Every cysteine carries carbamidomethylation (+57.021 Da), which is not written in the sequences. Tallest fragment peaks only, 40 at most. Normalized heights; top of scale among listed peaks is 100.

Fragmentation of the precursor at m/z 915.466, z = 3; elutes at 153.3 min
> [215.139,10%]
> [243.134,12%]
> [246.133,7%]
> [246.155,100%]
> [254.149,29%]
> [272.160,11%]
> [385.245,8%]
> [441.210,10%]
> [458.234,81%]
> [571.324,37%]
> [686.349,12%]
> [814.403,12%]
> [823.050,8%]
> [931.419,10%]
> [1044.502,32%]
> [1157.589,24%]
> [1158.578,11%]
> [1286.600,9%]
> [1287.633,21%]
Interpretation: ASLLSESQDILSTIEIETQDIPDAR (0.90)
Modifications: none | Formula: C116H194N30O46 | Calculated monoisotopic mass: 2743.3763 Da | Share of listed intensity explained: 89% | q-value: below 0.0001 | Measured neutral mass: 2743.376 Da | Residues whose order the peaks leave open: A1-L3, S5-D9, S12-I14, E15-T18, P22-D23, A24-R25
Explained peaks:
y2 +AR	246.155
y4 +PD	458.234
y5 +I	571.324
y6 +D	686.349
y7 +Q	814.403
y11	1286.600
b3 +ASL	272.160
b4 +L	385.245
b9	931.419
b10 +I	1044.502
b11 +L	1157.589
y4-NH3	441.210
b3-H2O	254.149
internal-TI	215.139
internal-IE	243.134

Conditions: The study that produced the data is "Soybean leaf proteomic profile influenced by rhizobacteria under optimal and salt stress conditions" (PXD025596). This sample is of Glycine max origin. Digestion of the proteins employed trypsin. The peptides were measured on Q Exactive HF.